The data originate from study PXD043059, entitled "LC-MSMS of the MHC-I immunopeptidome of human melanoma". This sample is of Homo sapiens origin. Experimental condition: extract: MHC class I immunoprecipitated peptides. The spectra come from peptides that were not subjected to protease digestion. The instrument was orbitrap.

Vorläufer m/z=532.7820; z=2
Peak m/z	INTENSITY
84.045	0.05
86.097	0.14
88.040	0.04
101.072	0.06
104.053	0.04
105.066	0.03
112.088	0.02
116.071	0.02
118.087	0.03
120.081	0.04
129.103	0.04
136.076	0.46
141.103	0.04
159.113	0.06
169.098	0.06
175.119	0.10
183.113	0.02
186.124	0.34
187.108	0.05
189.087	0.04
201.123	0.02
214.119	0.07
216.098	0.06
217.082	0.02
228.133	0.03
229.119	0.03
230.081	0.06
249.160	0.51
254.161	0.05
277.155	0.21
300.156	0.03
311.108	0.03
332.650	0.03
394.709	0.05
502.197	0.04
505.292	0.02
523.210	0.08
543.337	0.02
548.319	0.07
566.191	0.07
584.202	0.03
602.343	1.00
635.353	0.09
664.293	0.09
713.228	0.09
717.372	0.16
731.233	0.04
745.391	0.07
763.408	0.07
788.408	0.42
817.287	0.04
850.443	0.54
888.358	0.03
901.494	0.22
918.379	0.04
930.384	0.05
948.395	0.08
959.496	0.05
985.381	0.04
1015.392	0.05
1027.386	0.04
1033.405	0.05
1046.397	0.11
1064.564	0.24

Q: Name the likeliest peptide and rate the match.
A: YLADPMKAR
Estimated confidence: confident
Close rivals: -

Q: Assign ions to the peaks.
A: 602.343 y5+; 249.160 a2+; 136.076 immonium Y; 788.408 y7+; 1064.564 parent+; 901.494 y8+; 277.155 b2+; 717.372 y6+; 86.097 immonium L/I; 175.119 y1+; 394.709 y7++; 88.040 immonium D; 104.053 immonium M; 300.156 LAD internal; 112.088 immonium R-NH3; 505.292 y4+

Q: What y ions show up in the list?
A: y1, y4, y5, y6, y7 and y8.

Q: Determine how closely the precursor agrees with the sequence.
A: The m/z calculates to 532.7815, so the error is +0.9 ppm.